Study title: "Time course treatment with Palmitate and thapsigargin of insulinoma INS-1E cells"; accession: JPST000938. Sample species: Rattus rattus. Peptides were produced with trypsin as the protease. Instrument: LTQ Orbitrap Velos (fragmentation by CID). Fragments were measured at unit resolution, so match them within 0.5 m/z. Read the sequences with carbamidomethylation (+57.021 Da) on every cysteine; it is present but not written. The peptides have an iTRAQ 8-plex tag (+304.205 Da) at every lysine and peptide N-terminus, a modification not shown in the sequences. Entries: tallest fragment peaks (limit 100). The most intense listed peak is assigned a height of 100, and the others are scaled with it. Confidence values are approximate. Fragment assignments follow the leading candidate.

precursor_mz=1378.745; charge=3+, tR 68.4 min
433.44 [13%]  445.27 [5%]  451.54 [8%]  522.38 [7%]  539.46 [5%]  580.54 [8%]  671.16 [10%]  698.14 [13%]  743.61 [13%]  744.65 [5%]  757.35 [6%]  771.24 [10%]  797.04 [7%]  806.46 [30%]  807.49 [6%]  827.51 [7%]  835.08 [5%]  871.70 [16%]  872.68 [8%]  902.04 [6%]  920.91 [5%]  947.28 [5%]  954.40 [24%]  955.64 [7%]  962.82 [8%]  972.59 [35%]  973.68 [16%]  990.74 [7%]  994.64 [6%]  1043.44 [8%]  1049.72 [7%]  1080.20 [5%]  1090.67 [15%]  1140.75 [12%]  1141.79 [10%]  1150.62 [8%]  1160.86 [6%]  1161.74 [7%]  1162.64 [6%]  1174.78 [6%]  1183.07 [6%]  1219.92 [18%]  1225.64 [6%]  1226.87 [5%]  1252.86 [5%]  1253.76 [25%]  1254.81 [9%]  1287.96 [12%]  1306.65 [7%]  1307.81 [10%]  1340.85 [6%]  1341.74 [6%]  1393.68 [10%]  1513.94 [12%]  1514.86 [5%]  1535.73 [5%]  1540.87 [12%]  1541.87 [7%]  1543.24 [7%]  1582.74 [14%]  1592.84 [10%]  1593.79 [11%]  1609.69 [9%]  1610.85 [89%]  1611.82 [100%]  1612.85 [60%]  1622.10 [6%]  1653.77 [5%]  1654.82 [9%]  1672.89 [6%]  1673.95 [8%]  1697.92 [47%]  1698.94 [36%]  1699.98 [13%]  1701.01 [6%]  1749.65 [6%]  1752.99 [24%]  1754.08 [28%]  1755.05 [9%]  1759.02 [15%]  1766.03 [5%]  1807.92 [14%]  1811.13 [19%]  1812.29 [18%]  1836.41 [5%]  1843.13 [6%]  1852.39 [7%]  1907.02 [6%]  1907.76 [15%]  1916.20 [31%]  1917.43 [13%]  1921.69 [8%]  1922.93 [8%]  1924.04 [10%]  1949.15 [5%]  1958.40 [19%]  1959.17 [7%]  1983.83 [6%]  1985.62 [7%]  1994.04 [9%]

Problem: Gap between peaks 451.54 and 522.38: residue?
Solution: Observed 70.84, residue mass 71.04, matched to alanine (A).

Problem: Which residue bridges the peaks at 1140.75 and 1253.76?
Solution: The interval measures 113.01 and matches leucine or isoleucine (L/I), residue mass 113.08.

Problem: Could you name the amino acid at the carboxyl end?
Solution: Lysine (K).

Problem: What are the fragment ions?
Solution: b1 at 433.44, y1 at 451.54, y2 at 522.38, b2 at 580.54, b9^2 at 671.16, b3 at 743.61, b3 13C at 744.65, b11^2 at 771.24, b4 at 871.70, b4 13C at 872.68, b5 at 972.59, b5 13C at 973.68, y7 at 1049.72, b7 at 1140.75, b7 13C at 1141.79, y8 at 1150.62, b8 at 1253.76, b8 13C at 1254.81, y9 at 1287.96, b9 at 1340.85, b9 13C at 1341.74, b10-H2O at 1393.68, y11 at 1513.94, y11 13C at 1514.86, b11 at 1540.87, b11 13C at 1541.87, y12-H2O at 1592.84, y12-NH3 at 1593.79, y12 at 1610.85, y12 13C at 1611.82, b12 at 1653.77, y13 at 1697.92, y13 13C at 1698.94, b13 at 1752.99, b13 13C at 1754.08, y14 at 1811.13, y14 13C at 1812.29

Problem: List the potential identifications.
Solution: QFYQTPALSAELVCAVLQLSPPEHTEEGLVAK [90%]

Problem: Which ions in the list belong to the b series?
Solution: b1, b2, b3, b4, b5, b7, b8, b9, b11, b12 and b13.

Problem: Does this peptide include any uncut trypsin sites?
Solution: No site was missed.